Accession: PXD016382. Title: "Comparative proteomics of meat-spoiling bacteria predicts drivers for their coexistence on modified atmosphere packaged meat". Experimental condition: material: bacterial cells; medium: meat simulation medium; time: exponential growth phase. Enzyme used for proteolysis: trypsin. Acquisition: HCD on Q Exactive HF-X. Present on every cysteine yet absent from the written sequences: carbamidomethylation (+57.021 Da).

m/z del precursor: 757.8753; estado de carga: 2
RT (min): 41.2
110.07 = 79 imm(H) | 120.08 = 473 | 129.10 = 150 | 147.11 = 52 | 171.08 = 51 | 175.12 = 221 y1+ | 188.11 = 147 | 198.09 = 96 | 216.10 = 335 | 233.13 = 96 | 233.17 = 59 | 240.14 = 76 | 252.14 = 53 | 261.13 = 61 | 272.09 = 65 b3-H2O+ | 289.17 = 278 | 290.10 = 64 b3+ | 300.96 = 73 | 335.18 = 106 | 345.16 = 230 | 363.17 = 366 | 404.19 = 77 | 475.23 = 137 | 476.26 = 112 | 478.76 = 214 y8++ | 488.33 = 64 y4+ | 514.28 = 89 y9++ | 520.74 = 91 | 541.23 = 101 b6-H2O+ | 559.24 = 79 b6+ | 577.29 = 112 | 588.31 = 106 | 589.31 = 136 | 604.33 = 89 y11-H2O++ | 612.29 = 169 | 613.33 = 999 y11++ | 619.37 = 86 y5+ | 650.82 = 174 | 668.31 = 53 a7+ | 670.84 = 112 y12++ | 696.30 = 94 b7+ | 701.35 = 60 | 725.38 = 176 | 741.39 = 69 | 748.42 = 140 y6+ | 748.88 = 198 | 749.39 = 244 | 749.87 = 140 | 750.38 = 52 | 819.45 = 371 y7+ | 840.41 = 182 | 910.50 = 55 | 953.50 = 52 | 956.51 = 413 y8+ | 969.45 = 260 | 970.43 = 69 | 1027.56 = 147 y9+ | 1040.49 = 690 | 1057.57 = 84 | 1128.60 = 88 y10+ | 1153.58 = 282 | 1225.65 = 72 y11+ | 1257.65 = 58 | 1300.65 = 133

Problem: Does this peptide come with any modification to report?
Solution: No, there is none to report.

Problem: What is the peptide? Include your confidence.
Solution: SSDPTAHAEMSLIR, probability 99%

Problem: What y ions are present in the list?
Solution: y1, y4, y5, y6, y7, y8, y9, y10, y11 and y12.

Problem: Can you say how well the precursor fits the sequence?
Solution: Theory gives m/z 757.8670; the error is then +10.9 ppm.

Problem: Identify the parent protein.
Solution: Nucleoside deaminase (RAK27_11455, A0AAW9JUK0, Carnobacterium maltaromaticum), residues 47 to 60.

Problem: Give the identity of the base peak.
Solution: What appears at m/z 613.33 is y11++, namely the last 11 residues (PTAHAEMSLIR), charge 2+.